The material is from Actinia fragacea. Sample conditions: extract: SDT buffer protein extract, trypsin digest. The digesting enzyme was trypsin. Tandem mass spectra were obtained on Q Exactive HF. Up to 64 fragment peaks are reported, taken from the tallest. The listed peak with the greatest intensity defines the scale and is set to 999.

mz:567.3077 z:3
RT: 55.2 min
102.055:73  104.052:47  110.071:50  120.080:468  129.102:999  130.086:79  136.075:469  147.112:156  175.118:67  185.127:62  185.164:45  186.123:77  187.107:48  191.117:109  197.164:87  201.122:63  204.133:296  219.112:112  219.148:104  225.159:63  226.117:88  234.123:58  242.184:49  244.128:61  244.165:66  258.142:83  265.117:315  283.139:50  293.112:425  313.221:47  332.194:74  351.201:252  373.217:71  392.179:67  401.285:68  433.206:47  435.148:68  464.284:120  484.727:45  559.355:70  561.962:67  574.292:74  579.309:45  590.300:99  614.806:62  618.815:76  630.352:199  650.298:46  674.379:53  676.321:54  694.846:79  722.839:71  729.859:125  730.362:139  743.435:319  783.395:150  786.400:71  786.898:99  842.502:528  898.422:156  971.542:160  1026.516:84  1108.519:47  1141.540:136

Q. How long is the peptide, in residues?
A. Its length is 15 residues.

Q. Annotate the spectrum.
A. 120.080 -> immonium F; 129.102 -> y1-H2O; 130.086 -> y1-NH3; 147.112 -> y1; 186.123 -> y2-H2O; 187.107 -> y2-NH3; 204.133 -> y2; 225.159 -> b2-NH3; 242.184 -> b2; 313.221 -> b3; 332.194 -> internal LAF; 351.201 -> y3; 433.206 -> internal AFVD; 435.148 -> internal DGFD; 464.284 -> y4; 559.355 -> b5; 579.309 -> y5; 618.815 -> b11 2+; 674.379 -> b6; 729.859 -> y13 2+; 730.362 -> y13 2+ iso1; 783.395 -> y7; 786.400 -> y14 2+; 786.898 -> y14 2+ iso1; 898.422 -> y8; 1026.516 -> y9; 1141.540 -> y10

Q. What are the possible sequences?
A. KLAFVDKDGFDIFGK [high, 99%]

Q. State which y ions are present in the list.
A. y1, y2, y3, y4, y5, y7, y8, y9, y10, y13 and y14.

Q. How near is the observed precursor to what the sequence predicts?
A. The theoretical value, m/z 567.3066, yields a relative error of +1.9 ppm.

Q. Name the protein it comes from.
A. Uncharacterized protein LOC116296688 (LOC116296688, A0A6P8HZ90, Actinia tenebrosa), residues 458 to 472; number of other genes with the same peptide: 1.

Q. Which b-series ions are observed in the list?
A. b2, b3, b5, b6 and b11.